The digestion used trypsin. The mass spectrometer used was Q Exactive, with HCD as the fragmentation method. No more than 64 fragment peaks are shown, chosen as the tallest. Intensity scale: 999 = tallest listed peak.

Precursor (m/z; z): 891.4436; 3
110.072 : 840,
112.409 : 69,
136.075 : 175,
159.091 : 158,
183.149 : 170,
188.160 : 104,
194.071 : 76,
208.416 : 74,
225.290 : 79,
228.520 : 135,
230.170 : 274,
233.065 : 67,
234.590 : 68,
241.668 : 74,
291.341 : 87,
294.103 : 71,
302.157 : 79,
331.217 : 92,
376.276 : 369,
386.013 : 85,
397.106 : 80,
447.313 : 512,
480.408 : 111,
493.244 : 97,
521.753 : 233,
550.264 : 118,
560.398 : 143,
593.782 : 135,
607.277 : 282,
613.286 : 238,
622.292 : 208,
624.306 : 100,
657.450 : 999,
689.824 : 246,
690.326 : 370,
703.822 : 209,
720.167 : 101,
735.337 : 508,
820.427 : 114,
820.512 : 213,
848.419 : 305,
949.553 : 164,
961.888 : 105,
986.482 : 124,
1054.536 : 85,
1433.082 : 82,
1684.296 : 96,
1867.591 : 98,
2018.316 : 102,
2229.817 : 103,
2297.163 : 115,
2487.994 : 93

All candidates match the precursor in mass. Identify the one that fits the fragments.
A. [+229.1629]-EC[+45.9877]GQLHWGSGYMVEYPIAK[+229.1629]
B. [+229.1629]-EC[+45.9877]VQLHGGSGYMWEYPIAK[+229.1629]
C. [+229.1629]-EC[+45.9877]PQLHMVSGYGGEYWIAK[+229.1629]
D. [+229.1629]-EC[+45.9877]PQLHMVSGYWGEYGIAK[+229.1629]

B, [+229.1629]-EC[+45.9877]VQLHGGSGYMWEYPIAK[+229.1629].

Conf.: 0.99
Ion assignments: imm. H 110.072 | imm. Y 136.075 | imm. W 159.091 | tag ion 230.170 | a(1) 331.217 | y(1) 376.276 | y(2) 447.313 | b(6)²⁺ 493.244 | b(7)²⁺ 521.753 | b(8)²⁺ 550.264 | y(3) 560.398 | b(9)²⁺ 593.782 | b(3) 607.277 | b(10)-H2O²⁺ 613.286 | b(10)²⁺ 622.292 | y(4) 657.450 | b(11)²⁺ 703.822 | b(4) 735.337 | a(5) 820.427 | y(5) 820.512 | b(5) 848.419 | y(6) 949.553